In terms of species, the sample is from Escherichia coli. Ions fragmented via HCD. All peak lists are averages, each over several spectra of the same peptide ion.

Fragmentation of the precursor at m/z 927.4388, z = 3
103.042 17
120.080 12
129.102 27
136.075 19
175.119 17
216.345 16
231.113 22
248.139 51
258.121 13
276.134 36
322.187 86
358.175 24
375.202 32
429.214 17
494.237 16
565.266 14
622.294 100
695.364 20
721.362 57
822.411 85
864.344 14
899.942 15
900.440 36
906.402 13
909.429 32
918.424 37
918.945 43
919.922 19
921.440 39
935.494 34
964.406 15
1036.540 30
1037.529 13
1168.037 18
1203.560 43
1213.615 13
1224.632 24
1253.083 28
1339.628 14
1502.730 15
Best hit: QFVAC[Carbamidomethyl]QM[Oxidation]TPAKYDSTTLTVGAGDFR (confidence 99%)
Theoretical neutral mass: 2779.2946 Da
Explained intensity: 76%
Backbone bonds with an ion: 14 of 24
Species: Escherichia coli
Order taken from the database: Q1-F2, C5-T8, P9-D13, S14-T15, G22-D23
Annotated peaks: 120.08 -> immonium F | 136.08 -> immonium Y | 175.12 -> y1 | 248.14 -> a2 | 258.12 -> b2-H2O | 276.13 -> b2 | 322.19 -> y2 | 358.18 -> b3-NH3 | 375.20 -> b3 | 429.21 -> b4-NH3 | 494.24 -> y4 | 565.27 -> y5 | 622.29 -> y6 | 721.36 -> y7 | 822.41 -> y8 | 864.34 -> b7-NH3 | 899.94 -> y17²⁺ | 918.42 -> b8-CH4SO | 921.44 -> parent-H2O³⁺ | 935.49 -> y9 | 964.41 -> b8-H2O | 1036.54 -> y10 | 1037.53 -> y10+i | 1168.04 -> y21²⁺ | 1203.56 -> y22²⁺ | 1224.63 -> y12 | 1253.08 -> y23²⁺